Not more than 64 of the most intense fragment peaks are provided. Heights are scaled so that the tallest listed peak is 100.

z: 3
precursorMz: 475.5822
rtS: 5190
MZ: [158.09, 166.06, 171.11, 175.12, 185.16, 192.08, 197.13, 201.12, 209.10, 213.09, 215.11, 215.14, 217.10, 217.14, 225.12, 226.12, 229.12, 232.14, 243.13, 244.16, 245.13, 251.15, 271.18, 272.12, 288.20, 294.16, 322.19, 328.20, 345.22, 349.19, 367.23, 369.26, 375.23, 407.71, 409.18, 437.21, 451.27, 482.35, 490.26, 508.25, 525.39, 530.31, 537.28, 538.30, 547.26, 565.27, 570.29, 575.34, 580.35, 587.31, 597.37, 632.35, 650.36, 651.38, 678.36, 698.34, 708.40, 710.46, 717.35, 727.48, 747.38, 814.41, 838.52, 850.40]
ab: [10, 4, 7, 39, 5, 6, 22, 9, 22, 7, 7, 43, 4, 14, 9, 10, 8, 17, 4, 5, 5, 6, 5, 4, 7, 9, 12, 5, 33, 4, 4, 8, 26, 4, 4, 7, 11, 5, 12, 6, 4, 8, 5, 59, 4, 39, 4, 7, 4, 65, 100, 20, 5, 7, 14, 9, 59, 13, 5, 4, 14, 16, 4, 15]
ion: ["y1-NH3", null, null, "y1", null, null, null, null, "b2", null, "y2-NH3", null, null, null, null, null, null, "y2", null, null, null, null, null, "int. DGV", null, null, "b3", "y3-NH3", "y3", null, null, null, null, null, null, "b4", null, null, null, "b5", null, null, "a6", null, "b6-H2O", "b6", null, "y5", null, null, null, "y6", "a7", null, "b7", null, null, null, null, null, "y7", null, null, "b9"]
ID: AHLDAGLDGVMIGR (confident)
Mods: none
Calculated mass: 1423.7242 Da
Precursor error: +0.4 ppm
Bonds covered: 11 of 13
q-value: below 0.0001
Protein: tRNA-dihydrouridine(20/20a) synthase (dusA, Q5LQV9)
Taxon: Ruegeria pomeroyi
Probable second peptide in the scan: RVILDIQPDLSR, 3+, precursor 475.61. Ions: b3 = 369.26, y3 = 375.23, b4 = 482.35, y4 = 490.26, y5 = 587.31, b5 = 597.37, b6 = 710.46, b7 = 838.52

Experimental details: Species listed for the study: Alteromonas macleodii and Ruegeria pomeroyi DSS-3. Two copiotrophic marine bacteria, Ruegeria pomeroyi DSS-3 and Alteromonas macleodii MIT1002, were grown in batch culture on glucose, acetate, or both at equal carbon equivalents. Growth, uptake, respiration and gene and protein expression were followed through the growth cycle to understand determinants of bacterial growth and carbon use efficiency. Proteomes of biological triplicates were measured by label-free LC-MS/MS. Digestion: trypsin. Recorded on Orbitrap Fusion.